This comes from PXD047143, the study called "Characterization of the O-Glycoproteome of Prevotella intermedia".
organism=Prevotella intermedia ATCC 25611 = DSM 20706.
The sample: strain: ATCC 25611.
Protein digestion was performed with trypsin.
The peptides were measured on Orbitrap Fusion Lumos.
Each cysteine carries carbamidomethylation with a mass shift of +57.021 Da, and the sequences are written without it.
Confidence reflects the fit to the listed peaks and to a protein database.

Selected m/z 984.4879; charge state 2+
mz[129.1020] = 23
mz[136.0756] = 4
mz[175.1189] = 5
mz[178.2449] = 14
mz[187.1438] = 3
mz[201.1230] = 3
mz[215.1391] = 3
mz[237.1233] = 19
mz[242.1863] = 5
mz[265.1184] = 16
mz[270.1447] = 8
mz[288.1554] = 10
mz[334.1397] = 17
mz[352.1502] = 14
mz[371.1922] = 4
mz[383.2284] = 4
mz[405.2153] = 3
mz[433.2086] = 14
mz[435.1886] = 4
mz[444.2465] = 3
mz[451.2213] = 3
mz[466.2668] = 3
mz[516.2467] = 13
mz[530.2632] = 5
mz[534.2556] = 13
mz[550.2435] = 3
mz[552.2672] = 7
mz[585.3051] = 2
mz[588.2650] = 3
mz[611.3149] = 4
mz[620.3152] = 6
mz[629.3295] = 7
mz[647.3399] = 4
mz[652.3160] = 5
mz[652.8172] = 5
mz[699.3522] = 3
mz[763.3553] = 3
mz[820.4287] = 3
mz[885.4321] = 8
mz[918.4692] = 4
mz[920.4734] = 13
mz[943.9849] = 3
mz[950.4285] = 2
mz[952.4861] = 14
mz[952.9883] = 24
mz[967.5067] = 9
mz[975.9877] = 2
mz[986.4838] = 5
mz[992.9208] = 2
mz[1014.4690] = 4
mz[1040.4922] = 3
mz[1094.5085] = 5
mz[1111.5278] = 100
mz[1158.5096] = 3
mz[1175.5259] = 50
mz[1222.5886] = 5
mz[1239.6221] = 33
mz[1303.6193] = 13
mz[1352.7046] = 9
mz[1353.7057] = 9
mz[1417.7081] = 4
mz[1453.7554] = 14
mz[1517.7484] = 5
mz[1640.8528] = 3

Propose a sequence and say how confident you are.
TYSVTIKPEWNVNNM(ox)R (firm, 99%)

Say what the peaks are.
- 175.1189: y1+
- 550.2435: y4+
- 763.3553: y6+
- 1175.5259: y9+
- 588.2650: y9++
- 1303.6193: y10+
- 652.3160: y10++
- 1517.7484: y12+
- 265.1184: b2+
- 352.1502: b3+
- 451.2213: b4+
- 552.2672: b5+
- 699.3522: y6-CH4SO+
- 885.4321: y7-CH4SO+
- 1014.4690: y8-CH4SO+
- 1111.5278: y9-CH4SO+
- 1158.5096: y9-NH3+
- 1239.6221: y10-CH4SO+
- 620.3152: y10-CH4SO++
- 1352.7046: y11-CH4SO+
- 1453.7554: y12-CH4SO+
- 334.1397: b3-H2O+
- 433.2086: b4-H2O+
- 534.2556: b5-H2O+
- 647.3399: b6-H2O+
- 237.1233: a2+
- 952.4861: prec-CH4SO++
- 270.1447: int SVT-H2O
- 288.1554: int SVT
- 136.0756: imm. Y
- 652.8172: y10++ isotope
- 952.9883: prec-CH4SO++ isotope
- 1353.7057: y11-CH4SO+ isotope

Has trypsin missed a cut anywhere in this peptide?
Zero missed sites.

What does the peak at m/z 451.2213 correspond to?
Identity of m/z 451.2213: b4+ - the first 4 residues (TYSV), charge 1+.